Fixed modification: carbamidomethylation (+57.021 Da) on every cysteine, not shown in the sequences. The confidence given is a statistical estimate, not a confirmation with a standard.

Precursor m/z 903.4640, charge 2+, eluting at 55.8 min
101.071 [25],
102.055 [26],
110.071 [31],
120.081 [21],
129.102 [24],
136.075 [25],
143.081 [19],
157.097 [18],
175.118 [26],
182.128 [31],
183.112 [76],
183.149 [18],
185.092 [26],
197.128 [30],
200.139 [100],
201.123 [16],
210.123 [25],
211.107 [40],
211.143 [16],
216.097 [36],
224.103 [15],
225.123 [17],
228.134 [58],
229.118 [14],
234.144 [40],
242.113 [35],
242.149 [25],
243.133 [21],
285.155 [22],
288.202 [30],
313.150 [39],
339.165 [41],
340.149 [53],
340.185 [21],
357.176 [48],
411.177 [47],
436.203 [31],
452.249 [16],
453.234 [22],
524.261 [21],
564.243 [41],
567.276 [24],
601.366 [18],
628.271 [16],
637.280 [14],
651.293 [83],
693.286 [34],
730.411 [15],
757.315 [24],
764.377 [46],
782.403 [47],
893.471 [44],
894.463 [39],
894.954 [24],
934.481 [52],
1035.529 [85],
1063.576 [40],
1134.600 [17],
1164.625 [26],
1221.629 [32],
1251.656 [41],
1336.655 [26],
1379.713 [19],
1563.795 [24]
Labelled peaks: 101.071 a1 | 102.055 imm. E | 129.102 y1-H2O | 183.112 internal-VT-H2O | 200.139 a2 | 201.123 internal-VT | 210.123 b2-H2O | 211.107 b2-NH3 | 216.097 internal-SQ | 225.123 internal-EL-H2O | 228.134 b2 | 229.118 internal-VE | 234.144 y2 | 243.133 internal-EL | 339.165 b3-H2O | 340.149 b3-NH3 | 357.176 b3 | 436.203 y4 | 452.249 b4-H2O | 453.234 b4-NH3 | 567.276 b5-H2O | 651.293 y6 | 764.377 y7 | 934.481 y9 | 1035.529 y10 | 1134.600 y11 | 1221.629 y12 | 1336.655 y13
Call: QVELDSVTGLLSQSDSK (prob. 99%)
Mods: none
Precursor error: +4.4 ppm
Matched intensity: 53%
Backbone bonds with an ion: 11 of 16
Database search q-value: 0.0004
Source protein: Myosin-9 (Myh9, Q8VDD5)
Position in protein: 1279-1295
Taxon: Mus musculus
Precursor neutral mass: 1804.913 Da
Order not shown by the fragments: Q1-V2, G9-L10, S12-Q13, S14-D15, S16-K17

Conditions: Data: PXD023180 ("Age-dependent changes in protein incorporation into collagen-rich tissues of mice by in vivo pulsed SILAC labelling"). Taxon: Mus musculus. The proteins had been digested by trypsin. Fragmentation by HCD.